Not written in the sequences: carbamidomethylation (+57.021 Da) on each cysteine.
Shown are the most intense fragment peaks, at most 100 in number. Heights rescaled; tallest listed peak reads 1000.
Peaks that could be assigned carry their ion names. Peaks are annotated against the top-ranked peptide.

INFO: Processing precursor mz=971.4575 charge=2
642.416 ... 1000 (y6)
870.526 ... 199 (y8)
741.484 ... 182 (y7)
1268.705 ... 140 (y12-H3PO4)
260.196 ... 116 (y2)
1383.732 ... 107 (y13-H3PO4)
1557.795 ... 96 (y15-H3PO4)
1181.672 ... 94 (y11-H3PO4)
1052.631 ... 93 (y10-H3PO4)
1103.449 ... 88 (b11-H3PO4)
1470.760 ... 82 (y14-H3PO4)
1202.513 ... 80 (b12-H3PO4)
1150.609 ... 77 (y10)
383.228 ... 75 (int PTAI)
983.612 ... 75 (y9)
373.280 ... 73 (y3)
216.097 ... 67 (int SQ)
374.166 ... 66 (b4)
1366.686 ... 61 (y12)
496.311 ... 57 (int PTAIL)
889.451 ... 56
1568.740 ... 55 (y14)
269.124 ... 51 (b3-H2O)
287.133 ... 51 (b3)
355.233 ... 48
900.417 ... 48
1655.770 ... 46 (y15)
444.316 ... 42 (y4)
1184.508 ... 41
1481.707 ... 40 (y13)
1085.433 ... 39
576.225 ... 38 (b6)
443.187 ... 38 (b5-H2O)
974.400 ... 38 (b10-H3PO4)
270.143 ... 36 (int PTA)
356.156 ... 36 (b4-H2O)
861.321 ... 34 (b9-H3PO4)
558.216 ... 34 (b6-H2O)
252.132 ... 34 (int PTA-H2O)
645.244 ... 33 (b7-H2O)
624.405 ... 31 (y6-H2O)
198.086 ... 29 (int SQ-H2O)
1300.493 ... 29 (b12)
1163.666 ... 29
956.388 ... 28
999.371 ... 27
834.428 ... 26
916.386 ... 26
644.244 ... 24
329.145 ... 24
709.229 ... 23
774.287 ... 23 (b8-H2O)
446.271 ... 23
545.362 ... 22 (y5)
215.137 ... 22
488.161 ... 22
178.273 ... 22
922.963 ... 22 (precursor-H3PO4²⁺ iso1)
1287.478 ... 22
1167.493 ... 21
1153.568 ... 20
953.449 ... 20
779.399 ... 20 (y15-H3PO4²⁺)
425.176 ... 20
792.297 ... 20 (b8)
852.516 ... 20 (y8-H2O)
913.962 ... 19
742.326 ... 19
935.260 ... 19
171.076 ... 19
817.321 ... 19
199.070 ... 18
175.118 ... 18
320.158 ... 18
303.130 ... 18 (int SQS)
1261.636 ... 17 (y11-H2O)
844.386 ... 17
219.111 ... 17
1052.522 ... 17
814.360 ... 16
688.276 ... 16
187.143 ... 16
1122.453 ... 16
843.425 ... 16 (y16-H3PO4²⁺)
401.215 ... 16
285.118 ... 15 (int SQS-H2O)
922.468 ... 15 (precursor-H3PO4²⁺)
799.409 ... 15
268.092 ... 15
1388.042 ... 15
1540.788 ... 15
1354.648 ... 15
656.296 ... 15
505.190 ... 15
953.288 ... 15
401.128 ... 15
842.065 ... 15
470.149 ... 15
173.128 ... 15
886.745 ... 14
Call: ASQSSDSES(+79.97)IEVPTAILK
Probability correct: 99%
Also possible: -
PTMs: phosphorylation on S9
Calculated monoisotopic mass: 1940.8980 Da
Error: +1.3 ppm
Share of listed intensity explained: 77%
Order not fixed by the main ion series: A1-Q3, S7-E8, L17-K18

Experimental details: The study covers Saccharomyces cerevisiae and Homo sapiens. Sample conditions: extract: phosphopeptides (Fe(III)-IMAC enrichment). Spectrometer: Orbitrap Fusion Lumos.